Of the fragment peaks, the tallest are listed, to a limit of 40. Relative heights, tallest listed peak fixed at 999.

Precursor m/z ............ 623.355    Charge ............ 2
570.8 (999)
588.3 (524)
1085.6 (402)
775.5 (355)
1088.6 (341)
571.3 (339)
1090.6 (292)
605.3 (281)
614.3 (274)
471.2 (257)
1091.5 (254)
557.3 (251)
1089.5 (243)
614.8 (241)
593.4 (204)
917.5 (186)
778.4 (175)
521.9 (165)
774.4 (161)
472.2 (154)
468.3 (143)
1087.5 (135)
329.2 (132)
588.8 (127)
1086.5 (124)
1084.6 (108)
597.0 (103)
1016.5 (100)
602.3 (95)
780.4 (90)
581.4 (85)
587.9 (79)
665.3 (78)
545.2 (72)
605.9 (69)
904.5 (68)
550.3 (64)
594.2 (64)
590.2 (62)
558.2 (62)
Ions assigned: 329.2 y3 +PGR, 665.3 y6 +AQH, 778.4 y7 +L, 468.3 b1 +(tmtpro)-Y, 581.4 b2 +L, 780.4 b4 +AQ, 917.5 b5 +H, 614.3 parent-H2O 2+
Ranking:
  (tmtpro)-YLAQHPGR, 0.90
Molecular formula: C50[13C]7H89N15[15N]2O14; Calculated mass: 1244.6950 Da; Explained intensity: 15%; Bond coverage: 4 of 7; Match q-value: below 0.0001; Order not shown by the fragments: A3-Q4, P6-R8

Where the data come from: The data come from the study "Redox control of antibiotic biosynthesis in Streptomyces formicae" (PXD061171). The sample was taken from Streptomyces formicae. Sample conditions: material: whole-cell biomass; medium: SFM agar; time: 5 days growth. The enzyme used for digestion was trypsin. These are CID spectra acquired on Orbitrap Eclipse. Fragment tolerance: 0.5 m/z.